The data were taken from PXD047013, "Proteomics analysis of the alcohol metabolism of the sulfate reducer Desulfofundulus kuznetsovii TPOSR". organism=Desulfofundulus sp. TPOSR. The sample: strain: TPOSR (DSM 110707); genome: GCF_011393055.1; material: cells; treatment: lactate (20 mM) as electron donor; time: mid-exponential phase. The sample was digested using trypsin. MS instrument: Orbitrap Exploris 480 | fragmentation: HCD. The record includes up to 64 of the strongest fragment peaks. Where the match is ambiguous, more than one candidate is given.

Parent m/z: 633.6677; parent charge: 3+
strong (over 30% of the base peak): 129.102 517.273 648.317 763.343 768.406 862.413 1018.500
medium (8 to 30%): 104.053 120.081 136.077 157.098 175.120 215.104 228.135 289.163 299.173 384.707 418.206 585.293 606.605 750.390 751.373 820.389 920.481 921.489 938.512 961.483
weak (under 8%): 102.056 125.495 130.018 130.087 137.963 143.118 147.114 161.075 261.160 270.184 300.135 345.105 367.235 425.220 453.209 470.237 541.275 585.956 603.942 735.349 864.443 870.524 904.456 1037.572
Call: LNALGGANGIGVVDMVENR - 99%
Modifications: none; Error: +7.0 ppm; Measured neutral mass: 1897.981 Da; Order taken from the database: L1-N2, L4-G9
Labelled peaks: 175.120 is y1; 289.163 is y2; 418.206 is y3; 517.273 is y4; 648.317 is y5; 763.343 is y6; 862.413 is y7; 961.483 is y8; 1018.500 is y9; 228.135 is b2; 299.173 is b3; 768.406 is b9; 938.512 is b11; 1037.572 is b12; 750.390 is b9-H2O; 751.373 is b9-NH3; 921.489 is b11-NH3; 129.102 is internal-GV-CO; 157.098 is internal-GV; 215.104 is internal-VD; 270.184 is internal-IGV; 102.056 is immonium E; 104.053 is immonium M